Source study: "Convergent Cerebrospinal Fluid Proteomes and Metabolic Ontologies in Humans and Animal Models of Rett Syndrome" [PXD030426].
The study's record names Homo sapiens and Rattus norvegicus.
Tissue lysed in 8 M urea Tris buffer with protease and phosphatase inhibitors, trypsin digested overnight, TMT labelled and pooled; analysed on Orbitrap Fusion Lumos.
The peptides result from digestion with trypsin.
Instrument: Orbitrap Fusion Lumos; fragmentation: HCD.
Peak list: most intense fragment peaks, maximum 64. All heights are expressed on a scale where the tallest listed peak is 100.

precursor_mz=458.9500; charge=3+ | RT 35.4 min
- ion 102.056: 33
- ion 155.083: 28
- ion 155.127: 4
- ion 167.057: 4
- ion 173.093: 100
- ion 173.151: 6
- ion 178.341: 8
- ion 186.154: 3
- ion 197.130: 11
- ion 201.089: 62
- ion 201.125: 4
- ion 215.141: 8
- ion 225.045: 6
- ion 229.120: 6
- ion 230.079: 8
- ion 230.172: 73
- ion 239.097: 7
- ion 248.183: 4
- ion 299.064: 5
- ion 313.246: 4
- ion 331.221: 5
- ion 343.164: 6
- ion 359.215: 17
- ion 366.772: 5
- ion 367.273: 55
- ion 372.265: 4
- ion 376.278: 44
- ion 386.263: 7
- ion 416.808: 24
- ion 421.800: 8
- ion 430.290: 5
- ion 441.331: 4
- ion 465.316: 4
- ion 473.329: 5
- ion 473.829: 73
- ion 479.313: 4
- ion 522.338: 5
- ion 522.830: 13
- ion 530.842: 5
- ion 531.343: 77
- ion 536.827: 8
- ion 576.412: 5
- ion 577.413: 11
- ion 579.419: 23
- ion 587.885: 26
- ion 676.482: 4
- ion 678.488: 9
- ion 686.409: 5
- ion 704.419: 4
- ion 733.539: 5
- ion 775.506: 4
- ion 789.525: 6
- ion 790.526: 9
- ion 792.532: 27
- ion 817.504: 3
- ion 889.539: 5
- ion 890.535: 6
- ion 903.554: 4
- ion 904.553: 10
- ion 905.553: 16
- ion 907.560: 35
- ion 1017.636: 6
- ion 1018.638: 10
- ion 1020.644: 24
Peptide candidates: {"AEIDNVK[TMT6plex]K[TMT6plex]": "99%"}
Modified residues: a TMT 6/10/11-plex tag on K7 and a TMT 6/10/11-plex tag on K8; Mass error: -0.2 ppm; Cleavages seen: 6 of 7; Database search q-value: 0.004; Source protein: Keratin, type II cytoskeletal 5 (KRT5, P13647); Residues: 398-405; Precursor neutral mass: 1373.828 Da
Peak identities: 102.056: immonium E; 173.093: a2; 201.089: b2; 201.125: internal ID-CO; 229.120: internal ID; 230.079: internal DN; 230.172: intact tag; 343.164: internal IDN; 367.273: y2²⁺; 376.278: y1; 416.808: y3²⁺; 465.316: y4-NH3²⁺; 473.829: y4²⁺; 522.338: y5-H2O²⁺; 522.830: y5-NH3²⁺; 531.343: y5²⁺; 587.885: y6²⁺; 686.409: internal DNVK[TMT6plex]; 733.539: y2